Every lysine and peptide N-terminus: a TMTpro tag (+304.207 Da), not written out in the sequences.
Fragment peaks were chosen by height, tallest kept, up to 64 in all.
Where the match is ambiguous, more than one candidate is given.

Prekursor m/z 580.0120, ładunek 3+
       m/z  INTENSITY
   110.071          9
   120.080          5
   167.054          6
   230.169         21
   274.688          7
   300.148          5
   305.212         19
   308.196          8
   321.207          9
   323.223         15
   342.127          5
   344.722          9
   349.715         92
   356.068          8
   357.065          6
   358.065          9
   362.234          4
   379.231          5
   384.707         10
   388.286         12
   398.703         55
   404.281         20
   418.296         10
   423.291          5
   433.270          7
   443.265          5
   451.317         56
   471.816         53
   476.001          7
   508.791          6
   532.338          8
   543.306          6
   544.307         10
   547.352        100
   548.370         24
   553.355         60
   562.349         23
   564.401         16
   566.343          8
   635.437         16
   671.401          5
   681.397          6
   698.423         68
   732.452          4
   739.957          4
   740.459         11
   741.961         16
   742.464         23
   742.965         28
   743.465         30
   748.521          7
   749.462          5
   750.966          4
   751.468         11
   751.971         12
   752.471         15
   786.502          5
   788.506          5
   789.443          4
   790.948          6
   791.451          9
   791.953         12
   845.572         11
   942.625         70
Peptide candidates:
#1 GPRT[Phospho]PPLAIK	99%
Elemental formula: C64[13C]14H135N16[15N]4O21P | Calculated mass: 1737.0199 Da | Mass error: -3.3 ppm | Intensity explained: 52% | Cleavages seen: 8 of 9 | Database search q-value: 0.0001
Marked peaks: 305.212 tag ion, 308.196 b3 2+, 349.715 b4-H3PO4 2+, 362.234 b1, 379.231 internal PPLA, 398.703 b4 2+, 423.291 y5 2+, 451.317 y1, 471.816 y6 2+, 547.352 prec-H3PO4 3+, 564.401 y2, 635.437 y3, 698.423 b4-H3PO4, 748.521 y4, 845.572 y5, 942.625 y6

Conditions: Proteins were proteolysed with trypsin. The method of fragmentation was HCD.